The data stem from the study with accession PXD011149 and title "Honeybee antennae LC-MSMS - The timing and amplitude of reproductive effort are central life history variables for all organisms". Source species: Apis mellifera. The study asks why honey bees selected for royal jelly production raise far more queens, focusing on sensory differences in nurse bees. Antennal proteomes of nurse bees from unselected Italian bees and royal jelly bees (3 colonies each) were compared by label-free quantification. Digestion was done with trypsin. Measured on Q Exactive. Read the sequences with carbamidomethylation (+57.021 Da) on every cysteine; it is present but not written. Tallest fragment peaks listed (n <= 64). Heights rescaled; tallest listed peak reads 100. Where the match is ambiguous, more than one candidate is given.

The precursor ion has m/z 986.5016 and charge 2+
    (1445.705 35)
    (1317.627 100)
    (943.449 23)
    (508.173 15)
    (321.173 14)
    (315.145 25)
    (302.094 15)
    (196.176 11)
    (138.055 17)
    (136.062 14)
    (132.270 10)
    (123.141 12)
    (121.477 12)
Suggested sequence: GWAIVGAPEAETPQAGVYR
Estimated probability: 60%
Identified fragments: b3 at 315.145, y12 at 1317.627, y14 at 1445.705